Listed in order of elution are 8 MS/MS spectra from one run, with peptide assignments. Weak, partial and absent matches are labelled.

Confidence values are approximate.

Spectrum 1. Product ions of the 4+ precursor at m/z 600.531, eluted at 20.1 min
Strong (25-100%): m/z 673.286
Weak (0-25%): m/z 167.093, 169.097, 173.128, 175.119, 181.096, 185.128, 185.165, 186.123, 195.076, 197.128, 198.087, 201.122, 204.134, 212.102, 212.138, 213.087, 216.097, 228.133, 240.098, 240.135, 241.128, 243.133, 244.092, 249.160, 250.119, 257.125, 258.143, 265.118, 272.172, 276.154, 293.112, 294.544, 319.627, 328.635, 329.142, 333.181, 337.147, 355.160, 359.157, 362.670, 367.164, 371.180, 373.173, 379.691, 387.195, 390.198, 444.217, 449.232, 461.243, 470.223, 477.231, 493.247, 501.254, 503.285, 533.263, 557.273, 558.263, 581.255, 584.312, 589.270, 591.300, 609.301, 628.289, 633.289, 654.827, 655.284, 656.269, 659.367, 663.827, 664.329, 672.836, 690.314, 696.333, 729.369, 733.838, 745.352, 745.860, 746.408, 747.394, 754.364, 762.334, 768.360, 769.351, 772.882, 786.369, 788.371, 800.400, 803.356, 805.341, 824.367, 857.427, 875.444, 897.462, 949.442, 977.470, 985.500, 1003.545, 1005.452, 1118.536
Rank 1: no reliable match

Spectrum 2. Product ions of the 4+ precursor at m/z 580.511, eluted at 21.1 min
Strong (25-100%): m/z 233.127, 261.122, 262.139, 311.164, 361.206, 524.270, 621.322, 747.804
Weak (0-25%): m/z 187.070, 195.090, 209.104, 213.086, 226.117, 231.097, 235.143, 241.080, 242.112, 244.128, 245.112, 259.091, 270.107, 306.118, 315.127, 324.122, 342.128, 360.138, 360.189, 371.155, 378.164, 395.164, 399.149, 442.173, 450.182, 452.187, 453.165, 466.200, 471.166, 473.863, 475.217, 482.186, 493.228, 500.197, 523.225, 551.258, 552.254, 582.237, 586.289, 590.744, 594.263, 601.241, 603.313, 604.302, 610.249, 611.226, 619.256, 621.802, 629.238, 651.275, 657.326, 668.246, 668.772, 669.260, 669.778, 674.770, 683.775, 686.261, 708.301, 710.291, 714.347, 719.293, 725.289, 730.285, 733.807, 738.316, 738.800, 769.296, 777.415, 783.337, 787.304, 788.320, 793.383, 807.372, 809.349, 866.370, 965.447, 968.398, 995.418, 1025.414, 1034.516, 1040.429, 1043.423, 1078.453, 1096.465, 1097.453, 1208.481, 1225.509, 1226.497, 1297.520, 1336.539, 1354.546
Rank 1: unassigned

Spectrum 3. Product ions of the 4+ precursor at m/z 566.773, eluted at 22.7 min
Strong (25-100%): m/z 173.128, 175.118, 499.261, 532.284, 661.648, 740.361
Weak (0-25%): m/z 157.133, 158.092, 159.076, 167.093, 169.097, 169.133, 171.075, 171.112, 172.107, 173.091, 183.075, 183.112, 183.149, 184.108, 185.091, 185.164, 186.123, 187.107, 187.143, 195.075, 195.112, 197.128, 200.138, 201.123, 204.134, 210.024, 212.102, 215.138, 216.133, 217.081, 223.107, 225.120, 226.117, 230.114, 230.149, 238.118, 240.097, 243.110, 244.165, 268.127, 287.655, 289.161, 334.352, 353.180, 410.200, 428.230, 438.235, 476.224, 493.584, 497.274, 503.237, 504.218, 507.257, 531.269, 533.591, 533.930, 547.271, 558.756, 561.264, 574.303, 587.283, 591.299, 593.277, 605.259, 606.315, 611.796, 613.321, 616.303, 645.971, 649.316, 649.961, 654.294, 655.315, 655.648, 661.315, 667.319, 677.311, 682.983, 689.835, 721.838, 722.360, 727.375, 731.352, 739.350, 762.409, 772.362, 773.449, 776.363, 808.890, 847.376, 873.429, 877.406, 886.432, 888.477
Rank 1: TVQTGPHTFSM[+15.9949]GLTTDRENR
Estimated confidence: 95%
Cleavages seen: 9 of 19 | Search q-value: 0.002
Fragment annotation: 173.128: a2; 175.118: y1; 740.361: y13-CH4SO(2+); 201.123: b2; 689.835: y12-CH4SO(2+); 289.161: y2; 287.655: y4(2+); 772.362: y13(2+); 531.269: y9(2+); 645.971: y17(3+); 721.838: y12(2+); 574.303: y4; 158.092: y1-NH3; 593.277: y15(3+); 183.112: b2-H2O

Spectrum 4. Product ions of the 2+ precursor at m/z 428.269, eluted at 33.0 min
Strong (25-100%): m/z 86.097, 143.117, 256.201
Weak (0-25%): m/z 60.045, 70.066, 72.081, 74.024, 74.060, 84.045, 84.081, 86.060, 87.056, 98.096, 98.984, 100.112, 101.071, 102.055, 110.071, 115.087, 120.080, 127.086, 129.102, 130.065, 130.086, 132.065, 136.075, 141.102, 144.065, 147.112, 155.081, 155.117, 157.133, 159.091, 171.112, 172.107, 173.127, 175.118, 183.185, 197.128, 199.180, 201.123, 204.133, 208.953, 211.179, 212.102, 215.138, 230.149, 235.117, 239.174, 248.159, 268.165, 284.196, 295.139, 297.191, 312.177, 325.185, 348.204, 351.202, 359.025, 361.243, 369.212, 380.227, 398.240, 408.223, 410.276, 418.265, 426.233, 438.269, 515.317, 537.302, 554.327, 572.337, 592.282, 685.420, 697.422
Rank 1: none found

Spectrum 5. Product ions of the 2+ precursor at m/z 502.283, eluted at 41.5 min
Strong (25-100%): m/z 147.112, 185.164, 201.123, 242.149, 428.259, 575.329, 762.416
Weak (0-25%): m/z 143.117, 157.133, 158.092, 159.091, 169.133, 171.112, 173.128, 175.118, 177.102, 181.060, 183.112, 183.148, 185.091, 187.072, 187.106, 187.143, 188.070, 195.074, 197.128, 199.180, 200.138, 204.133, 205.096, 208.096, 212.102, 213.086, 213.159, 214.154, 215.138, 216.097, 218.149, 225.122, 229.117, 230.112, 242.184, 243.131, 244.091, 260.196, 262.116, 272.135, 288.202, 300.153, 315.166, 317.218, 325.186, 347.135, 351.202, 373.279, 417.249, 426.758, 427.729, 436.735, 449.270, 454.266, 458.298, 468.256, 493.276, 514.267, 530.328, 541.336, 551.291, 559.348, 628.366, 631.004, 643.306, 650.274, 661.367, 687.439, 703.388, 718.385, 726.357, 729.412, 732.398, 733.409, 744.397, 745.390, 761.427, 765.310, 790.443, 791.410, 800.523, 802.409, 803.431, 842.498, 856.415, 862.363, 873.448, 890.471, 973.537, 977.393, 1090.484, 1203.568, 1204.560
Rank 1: unidentified
Several fragments fit a peptide of similar m/z: LDSYRENPDLIKGELLK, charge 4, m/z 501.53; its peaks: 147.112: y1; 229.117: b2; 260.196: y2; 373.279: y3; 559.348: y5; 687.439: y6; 800.523: y7; 1090.484: b9; 1203.568: b10

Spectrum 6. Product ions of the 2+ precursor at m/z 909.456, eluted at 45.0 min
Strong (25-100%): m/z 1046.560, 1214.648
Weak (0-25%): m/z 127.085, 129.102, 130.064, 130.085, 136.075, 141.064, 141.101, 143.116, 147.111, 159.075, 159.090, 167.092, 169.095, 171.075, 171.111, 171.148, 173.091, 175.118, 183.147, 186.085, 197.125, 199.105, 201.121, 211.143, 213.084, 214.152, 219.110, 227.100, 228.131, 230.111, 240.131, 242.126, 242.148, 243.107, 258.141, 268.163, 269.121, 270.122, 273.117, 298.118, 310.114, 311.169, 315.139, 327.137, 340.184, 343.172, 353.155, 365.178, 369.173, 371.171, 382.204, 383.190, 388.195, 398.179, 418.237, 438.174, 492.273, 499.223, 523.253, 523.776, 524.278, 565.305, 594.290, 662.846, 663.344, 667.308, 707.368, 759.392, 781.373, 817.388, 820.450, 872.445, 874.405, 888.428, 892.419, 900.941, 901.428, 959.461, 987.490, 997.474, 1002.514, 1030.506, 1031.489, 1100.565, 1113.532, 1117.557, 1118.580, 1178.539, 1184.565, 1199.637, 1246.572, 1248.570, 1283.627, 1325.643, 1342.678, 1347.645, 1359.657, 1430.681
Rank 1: not identified

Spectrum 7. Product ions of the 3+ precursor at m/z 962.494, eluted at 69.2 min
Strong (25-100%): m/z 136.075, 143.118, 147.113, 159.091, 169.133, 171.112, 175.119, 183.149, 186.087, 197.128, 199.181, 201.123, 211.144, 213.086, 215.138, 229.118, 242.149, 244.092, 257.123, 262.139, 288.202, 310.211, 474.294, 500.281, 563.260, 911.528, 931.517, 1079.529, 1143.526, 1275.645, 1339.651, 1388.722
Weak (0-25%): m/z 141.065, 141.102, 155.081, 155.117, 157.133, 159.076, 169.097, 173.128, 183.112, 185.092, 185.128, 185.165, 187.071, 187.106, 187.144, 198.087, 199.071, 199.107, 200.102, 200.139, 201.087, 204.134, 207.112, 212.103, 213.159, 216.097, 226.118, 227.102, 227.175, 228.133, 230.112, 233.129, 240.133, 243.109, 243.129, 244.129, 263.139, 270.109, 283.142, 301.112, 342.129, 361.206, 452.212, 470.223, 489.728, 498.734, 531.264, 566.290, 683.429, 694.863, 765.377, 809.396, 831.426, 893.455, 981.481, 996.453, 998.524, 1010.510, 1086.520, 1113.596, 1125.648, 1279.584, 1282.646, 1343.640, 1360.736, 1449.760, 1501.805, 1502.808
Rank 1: none found

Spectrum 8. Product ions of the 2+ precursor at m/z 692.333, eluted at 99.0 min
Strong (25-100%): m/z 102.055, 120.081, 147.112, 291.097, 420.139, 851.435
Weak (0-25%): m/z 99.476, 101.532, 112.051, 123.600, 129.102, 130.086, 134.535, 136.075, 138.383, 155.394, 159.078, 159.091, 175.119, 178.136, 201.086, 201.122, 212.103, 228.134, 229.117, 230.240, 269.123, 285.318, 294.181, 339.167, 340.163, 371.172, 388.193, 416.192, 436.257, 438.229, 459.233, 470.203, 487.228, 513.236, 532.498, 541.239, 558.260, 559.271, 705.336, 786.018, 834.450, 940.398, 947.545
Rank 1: no reliable match

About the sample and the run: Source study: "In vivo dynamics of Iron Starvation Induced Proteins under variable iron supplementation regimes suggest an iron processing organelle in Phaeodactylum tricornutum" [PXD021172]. Sample species: Phaeodactylum tricornutum. The sample: material: cells. Protease for the digest: trypsin. Which instrument? Q Exactive Plus.